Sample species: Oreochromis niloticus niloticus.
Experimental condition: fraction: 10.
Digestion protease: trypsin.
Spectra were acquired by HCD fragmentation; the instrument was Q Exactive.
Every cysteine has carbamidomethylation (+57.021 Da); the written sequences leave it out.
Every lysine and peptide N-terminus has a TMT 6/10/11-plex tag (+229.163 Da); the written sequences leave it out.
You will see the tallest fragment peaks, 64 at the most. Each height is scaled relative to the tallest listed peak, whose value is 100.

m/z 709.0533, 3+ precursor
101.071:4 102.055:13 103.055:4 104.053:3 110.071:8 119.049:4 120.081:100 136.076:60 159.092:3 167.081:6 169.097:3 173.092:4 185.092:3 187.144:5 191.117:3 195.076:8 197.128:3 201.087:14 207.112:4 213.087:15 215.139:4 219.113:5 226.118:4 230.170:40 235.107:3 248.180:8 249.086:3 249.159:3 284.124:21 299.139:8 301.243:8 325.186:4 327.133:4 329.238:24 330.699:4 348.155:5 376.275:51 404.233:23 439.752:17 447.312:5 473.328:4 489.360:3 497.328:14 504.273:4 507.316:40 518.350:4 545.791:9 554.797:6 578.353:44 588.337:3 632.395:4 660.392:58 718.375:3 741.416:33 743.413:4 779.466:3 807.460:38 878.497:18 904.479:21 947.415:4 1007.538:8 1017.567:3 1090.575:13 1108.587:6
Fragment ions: {"y1 +K": 376.275, "y2 +M": 507.316, "y3 +A": 578.353, "y4 +Y": 741.416, "y5 +Y": 904.479, "y6 +L": 1017.567, "b1 +V": 329.238, "b3 +PA": 497.328, "b4 +Y": 660.392, "b5 +F": 807.460, "b6 +A": 878.497, "b7 +E": 1007.538, "b8 +T": 1108.587, "b8-H2O": 1090.575, "a1": 301.243, "a4": 632.395, "a5": 779.466, "internal-PA": 169.097, "internal-AE-CO": 173.092, "internal-TL-CO": 187.144, "internal-FA-CO": 191.117, "internal-TL-H2O": 197.128, "internal-AE": 201.087, "internal-AY-CO": 207.112, "internal-TL": 215.139, "internal-FA": 219.113, "internal-AY": 235.107, "internal-YY-CO": 299.139, "internal-YY": 327.133, "internal-FAE": 348.155, "E immonium": 102.055, "M immonium": 104.053, "F immonium": 120.081, "Y immonium": 136.076, "intact tag": 230.170}
First choice: VPAYFAETLYYAMK
Estimated probability: 99%
Calculated monoisotopic mass: 2124.1371 Da; Mass error: +0.4 ppm; Share of listed intensity explained: 78%; Bond coverage: 12 of 13; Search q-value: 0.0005; Protein's organism: Oreochromis niloticus; Measured neutral mass: 2124.138 Da